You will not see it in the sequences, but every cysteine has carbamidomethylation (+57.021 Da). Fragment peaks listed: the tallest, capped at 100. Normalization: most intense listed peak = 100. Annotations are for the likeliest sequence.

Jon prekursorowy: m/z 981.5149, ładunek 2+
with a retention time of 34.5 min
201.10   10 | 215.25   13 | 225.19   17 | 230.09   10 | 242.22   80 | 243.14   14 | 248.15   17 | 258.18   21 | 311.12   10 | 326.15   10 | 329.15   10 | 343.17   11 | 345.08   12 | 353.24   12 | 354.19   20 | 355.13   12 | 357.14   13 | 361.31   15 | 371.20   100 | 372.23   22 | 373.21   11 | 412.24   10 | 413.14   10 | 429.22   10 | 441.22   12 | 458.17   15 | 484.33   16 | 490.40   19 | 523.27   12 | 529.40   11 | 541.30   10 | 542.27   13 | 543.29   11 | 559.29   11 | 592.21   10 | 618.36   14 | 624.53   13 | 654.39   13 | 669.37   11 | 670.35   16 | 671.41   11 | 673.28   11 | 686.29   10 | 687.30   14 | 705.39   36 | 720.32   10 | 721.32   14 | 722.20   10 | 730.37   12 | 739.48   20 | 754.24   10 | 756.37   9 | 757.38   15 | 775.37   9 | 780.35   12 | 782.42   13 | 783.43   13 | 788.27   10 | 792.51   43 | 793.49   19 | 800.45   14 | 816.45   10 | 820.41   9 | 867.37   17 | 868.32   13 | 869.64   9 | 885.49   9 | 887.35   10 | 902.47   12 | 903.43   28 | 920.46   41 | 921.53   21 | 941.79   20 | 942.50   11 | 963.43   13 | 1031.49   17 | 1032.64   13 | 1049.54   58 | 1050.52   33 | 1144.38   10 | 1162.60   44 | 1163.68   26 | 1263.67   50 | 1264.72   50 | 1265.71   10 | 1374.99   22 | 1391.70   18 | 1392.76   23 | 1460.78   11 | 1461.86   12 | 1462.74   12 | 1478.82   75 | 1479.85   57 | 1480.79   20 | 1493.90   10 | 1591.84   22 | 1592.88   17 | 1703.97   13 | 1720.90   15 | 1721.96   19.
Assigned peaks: y2 +TK (248.15) | y3 +L (361.31) | y4 +E (490.40) | y5 +Q (618.36) | y6 +S (705.39) | y7 +S (792.51) | y8 +Q (920.46) | y9 +E (1049.54) | y10 +L (1162.60) | y11 +T (1263.67) | y12 +Q (1391.70) | y13 +S (1478.82) | y14 +L (1591.84) | y15 +E (1720.90) | b2 +LQ (242.22) | b3 +E (371.20) | b4 +L (484.33) | b7 +SQT (800.45) | y7-NH3 (775.37) | y8-H2O (902.47) | y8-NH3 (903.43) | y9-H2O (1031.49) | y13-H2O (1460.78) | b2-NH3 (225.19) | b3-H2O (353.24) | b3-NH3 (354.19) | b7-H2O (782.42) | b7-NH3 (783.43) | a8 (885.49) | a3 or y3-H2O (343.17) | b3 isotope (372.23) | y7 isotope (793.49) | y8 isotope (921.53) | y9-H2O isotope (1032.64) | y9 isotope (1050.52) | y10 isotope (1163.68) | y13 isotope (1479.85) | y14 isotope (1592.88) | y15 isotope (1721.96)
Assignment: LQELSQTLEQSSQELTK [90%]
Mods: none; Calculated monoisotopic mass: 1960.9953 Da; Share of listed intensity explained: 58%; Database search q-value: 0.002; Precursor neutral mass: 1961.015 Da; Stretches of unproven order: L1-Q2, T16-K17

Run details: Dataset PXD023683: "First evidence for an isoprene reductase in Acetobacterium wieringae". Digestion: trypsin. Acquired on Orbitrap Fusion Lumos with HCD. The fragment scans are low resolution (about ±0.5 m/z).